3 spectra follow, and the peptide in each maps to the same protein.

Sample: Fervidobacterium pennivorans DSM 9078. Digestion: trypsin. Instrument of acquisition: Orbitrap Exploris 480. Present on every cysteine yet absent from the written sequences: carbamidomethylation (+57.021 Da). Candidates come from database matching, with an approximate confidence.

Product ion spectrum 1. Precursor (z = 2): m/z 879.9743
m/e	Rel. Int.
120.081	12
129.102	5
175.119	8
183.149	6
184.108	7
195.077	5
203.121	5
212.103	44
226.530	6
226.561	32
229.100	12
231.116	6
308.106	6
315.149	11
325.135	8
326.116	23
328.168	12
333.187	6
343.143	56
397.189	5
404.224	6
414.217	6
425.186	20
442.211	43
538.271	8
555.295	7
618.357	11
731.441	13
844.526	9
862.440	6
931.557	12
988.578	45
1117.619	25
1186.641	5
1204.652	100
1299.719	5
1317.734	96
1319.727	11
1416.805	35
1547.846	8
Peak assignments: 175.119 y1; 184.108 a2; 195.077 b2-NH3; 203.121 MV-CO internal; 212.103 b2; 229.100 PM internal; 231.116 MV internal; 315.149 a3; 325.135 b3-H2O; 326.116 b3-NH3; 328.168 PMV internal; 333.187 y3; 343.143 b3; 404.224 y4; 414.217 a4; 425.186 b4-NH3; 442.211 b4; 538.271 b5-NH3; 555.295 b5; 618.357 y6; 731.441 y7; 844.526 y8; 931.557 y9; 988.578 y10; 1117.619 y11; 1186.641 y12-H2O; 1204.652 y12; 1299.719 y13-H2O; 1317.734 y13; 1416.805 y14; 1547.846 y15
Proposed peptide: NPMVISEGSLLTLASAR
Confidence in the match: 99%
Runners-up: none

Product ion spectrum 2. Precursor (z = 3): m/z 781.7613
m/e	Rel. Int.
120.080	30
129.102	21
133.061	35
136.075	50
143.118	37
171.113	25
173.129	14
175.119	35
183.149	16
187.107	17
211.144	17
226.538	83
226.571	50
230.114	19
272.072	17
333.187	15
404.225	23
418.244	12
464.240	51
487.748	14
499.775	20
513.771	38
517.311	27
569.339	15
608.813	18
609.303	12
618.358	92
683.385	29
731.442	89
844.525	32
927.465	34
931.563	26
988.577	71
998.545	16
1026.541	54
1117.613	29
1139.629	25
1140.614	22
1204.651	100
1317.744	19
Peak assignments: 143.118 a2; 171.113 b2; 175.119 y1; 230.114 ASA internal; 333.187 y3; 404.225 y4; 464.240 b8^2+; 513.771 b9^2+; 517.311 y5; 569.339 b5; 618.358 y6; 683.385 b6; 731.442 y7; 844.525 y8; 927.465 b8; 931.563 y9; 988.577 y10; 998.545 a9; 1026.541 b9; 1117.613 y11; 1139.629 b10; 1204.651 y12; 1317.744 y13
Proposed peptide: GLELRNPM[+15.9949]VISEGSLLTLASAR
Confidence in the match: 99%
Runners-up: none

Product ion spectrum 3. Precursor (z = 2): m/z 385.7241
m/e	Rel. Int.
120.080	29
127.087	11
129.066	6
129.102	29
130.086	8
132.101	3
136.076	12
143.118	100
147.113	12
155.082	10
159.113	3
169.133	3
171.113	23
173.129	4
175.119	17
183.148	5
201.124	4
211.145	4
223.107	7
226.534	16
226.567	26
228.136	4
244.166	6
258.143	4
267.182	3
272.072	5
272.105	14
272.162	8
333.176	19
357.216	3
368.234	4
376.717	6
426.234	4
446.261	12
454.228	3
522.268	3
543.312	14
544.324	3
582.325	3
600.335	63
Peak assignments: 127.087 GP-CO internal; 129.102 y1-H2O; 130.086 y1-NH3; 143.118 a2; 147.113 y1; 155.082 GP internal; 171.113 b2; 183.148 PL-CO internal; 211.145 PL internal; 228.136 b3; 258.143 y2-H2O; 272.162 y5^2+; 333.176 y3; 357.216 y7^2+; 376.717 precursor-H2O^2+; 446.261 y4; 543.312 y5; 582.325 y6-H2O; 600.335 y6
Proposed peptide: GLGPLGEK
Confidence in the match: 99%
Runners-up: none

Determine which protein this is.
Acetamidase/formamidase (Ferpe_0150, H9U9W0).

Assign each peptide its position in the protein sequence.
GLGPLGEK (97-104), GLELRNPMVISEGSLLTLASAR (213-234), NPMVISEGSLLTLASAR (218-234).

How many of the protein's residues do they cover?
30 of 305 residues; coverage 10%.